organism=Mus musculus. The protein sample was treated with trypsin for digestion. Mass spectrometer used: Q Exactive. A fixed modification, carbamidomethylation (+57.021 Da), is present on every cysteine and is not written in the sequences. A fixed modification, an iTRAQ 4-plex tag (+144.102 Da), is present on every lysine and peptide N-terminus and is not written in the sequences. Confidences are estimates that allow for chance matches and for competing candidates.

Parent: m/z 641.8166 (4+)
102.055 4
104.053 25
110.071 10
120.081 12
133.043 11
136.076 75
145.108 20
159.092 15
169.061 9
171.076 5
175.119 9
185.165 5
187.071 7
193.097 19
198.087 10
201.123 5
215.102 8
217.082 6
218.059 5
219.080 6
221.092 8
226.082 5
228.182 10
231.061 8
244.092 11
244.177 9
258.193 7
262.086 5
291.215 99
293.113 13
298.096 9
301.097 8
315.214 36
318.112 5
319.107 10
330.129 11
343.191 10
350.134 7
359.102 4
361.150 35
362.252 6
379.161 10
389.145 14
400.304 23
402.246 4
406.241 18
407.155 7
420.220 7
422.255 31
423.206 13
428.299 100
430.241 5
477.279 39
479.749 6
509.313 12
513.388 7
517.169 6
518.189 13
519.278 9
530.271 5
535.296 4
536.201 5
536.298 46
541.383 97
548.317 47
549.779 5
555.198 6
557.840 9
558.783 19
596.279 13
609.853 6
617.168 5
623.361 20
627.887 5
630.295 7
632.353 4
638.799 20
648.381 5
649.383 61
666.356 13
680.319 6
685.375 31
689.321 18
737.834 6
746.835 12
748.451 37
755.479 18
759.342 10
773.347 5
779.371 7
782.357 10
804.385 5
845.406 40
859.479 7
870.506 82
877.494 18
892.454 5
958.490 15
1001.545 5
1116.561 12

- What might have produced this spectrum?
  - VAILVDDMADTCGTICHAADK, probability 99%

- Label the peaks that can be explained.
  M immonium (104.053) | H immonium (110.071) | C(cam) immonium (133.043) | cleaved tag (145.108) | int AD (187.071) | int VD (215.102) | int DT (217.082) | int CG (218.059) | int DD (231.061) | b1 (244.177) | int TC (262.086) | y1 (291.215) | int CH (298.096) | int TCG-18 (301.097) | b2 (315.214) | int DMA (318.112) | int TCG (319.107) | int VDD (330.129) | y5^2 (343.191) | a3 (400.304) | y2 (406.241) | y6^2 (423.206) | b3 (428.299) | y3 (477.279) | y7^2 (479.749) | a4 (513.388) | y8^2 (530.271) | b4 (541.383) | y4 (548.317) | y9-18^2 (549.779) | y9^2 (558.783) | y10^2 (638.799) | y11-18^2 (680.319) | y5 (685.375) | y11^2 (689.321) | y12-18^2 (737.834) | y12^2 (746.835) | b6 (755.479) | y13-18^2 (773.347) | y13^2 (782.357) | y6 (845.406) | b7 (870.506) | y7 (958.490) | b8 (1001.545) | y9 (1116.561)

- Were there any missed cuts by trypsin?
  No site was missed.

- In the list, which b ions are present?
  b1, b2, b3, b4, b6, b7 and b8.